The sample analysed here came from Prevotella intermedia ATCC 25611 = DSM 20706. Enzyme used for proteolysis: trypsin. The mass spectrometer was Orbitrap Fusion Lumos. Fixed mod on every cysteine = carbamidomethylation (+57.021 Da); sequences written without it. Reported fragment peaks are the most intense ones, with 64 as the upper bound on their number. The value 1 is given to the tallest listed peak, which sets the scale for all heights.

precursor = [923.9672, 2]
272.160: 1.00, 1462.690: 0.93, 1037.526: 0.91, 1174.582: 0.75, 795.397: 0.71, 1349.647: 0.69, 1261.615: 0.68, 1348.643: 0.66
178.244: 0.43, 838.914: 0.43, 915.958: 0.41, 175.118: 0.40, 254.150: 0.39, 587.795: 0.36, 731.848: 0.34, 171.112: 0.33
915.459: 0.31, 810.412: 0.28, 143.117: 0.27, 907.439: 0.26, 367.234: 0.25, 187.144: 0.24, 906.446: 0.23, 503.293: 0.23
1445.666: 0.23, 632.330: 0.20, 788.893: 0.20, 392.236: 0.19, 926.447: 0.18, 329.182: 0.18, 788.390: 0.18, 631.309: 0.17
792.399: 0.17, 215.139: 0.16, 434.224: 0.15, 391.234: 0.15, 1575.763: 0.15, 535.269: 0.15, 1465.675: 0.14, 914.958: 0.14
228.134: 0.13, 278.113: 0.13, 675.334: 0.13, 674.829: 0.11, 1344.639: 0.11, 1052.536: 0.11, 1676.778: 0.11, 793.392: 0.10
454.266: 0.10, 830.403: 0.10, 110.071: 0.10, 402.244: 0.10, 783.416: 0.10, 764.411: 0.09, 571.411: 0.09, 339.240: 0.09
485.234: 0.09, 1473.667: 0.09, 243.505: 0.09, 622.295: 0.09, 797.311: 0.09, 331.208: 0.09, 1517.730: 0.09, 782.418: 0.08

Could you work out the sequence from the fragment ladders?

The precursor m/z of 923.9672 at charge 2+ translates to a neutral mass of 1845.920 Da.

y series, reading in from the C-terminus, initial value water plus a proton (19.018):
y1 175.118: +156.100 = R
y(n) 331.208: +156.090 = a gap that may be R, or G + V (this step gives no order)
y(n) 402.244: +71.036 = A
y(n) 503.293: +101.049 = T
y(n) 632.330: +129.037 = E
y(n) 795.397: +163.067 = Y
y(n) 1037.526: +242.129 = a gap that may be E + L/I, or K + N (this step gives no order)
y(n) 1174.582: +137.056 = H
y(n) 1261.615: +87.033 = S
y(n) 1348.643: +87.028 = S
y(n) 1462.690: +114.047 = N
y(n) 1575.763: +113.073 = L/I
Whole peptide (MH+) minus the last y ion: 271.16 = an open gap

b series, read from the N-terminus, starting from a proton (1.007):
b2 171.112: +170.105 = a gap that may be A + V, or G + L/I (this step gives no order)
b3 272.160: +101.048 = T
b(n) 810.412: +538.252 = an open gap
b(n) 1052.536: +242.124 = a gap that may be E + L/I, or K + N (this step gives no order)
b(n) 1344.639: +292.103 = a gap that may be E + Y (this step gives no order)

These steps get as far as <gap 170.105>TLNSSH<gap 242.124>YETA<gap 156.090>R, leaving the gaps open. Each L may be isoleucine.

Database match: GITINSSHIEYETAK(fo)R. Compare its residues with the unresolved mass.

Gap 170.105 -> GI (170.106)
Gap 242.124 -> IE (242.127)
Gap 156.090 -> K(fo) (156.090)
Calculated mass 1845.922 Da; observed 1845.920 Da.

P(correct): 0.90
Marked peaks:
  110.071 immonium H
  143.117 a2
  171.112 b2
  175.118 y1
  187.144 internal IT-CO
  215.139 internal IT
  228.134 internal IN
  254.150 b3-H2O
  272.160 b3
  329.182 internal TIN
  331.208 y2
  367.234 b4-H2O
  402.244 y3
  503.293 y4
  587.795 y9++
  631.309 y10++
  632.330 y5
  674.829 y11++
  675.334 y11++ iso1
  731.848 y12++
  782.418 a8
  788.390 y13++
  788.893 y13++ iso1
  792.399 b8-H2O
  795.397 y6
  810.412 b8
  830.403 y14-NH3++
  838.914 y14++
  914.958 precursor-H2O++
  915.459 precursor-NH3++
  915.958 precursor-NH3++ iso1
  1037.526 y8
  1052.536 b10
  1174.582 y9
  1261.615 y10
  1344.639 b12
  1348.643 y11
  1349.647 y11 iso1
  1462.690 y12
  1575.763 y13